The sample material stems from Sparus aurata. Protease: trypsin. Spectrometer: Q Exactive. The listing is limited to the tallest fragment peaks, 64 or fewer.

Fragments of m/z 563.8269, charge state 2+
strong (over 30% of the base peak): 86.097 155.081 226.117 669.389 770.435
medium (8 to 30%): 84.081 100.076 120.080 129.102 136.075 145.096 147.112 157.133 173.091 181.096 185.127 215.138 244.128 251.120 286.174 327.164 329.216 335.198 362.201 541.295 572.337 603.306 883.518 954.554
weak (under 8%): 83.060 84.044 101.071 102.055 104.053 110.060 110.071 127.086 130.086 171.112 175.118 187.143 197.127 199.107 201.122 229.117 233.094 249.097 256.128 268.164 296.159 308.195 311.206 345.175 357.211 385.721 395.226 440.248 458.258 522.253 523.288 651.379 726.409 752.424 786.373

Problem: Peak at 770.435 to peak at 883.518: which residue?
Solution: gap=113.083; residue=leucine or isoleucine (L/I); residue mass=113.084

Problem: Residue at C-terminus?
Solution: Lysine, K.

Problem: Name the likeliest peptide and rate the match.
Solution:
#1 ATAITPPLSQK, confident

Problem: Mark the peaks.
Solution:
Q-NH3 immonium 84.044
K-NH3 immonium 84.081
L/I immonium 86.097
Q immonium 101.071
y1-H2O 129.102
y1-NH3 130.086
a2 145.096
y1 147.112
b2-H2O 155.081
internal-AI-CO 157.133
internal-TP-CO 171.112
b2 173.091
internal-TP-H2O 181.096
internal-AI 185.127
internal-IT-CO 187.143
internal-IT-H2O 197.127
internal-TP 199.107
internal-LS 201.122
internal-IT 215.138
b3-H2O 226.117
b3 244.128
internal-TAI-H2O 268.164
internal-TAI 286.174
internal-TPP 296.159
internal-PPL 308.195
a4 329.216
y6++ 335.198
y3-NH3 345.175
b4 357.211
y3 362.201
y7++ 385.721
internal-PPLS 395.226
b5-H2O 440.248
b5 458.258
y5 572.337
y6-H2O 651.379
y6 669.389
y7-H2O 752.424
y7 770.435
y8 883.518
y9 954.554

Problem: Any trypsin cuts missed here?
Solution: No.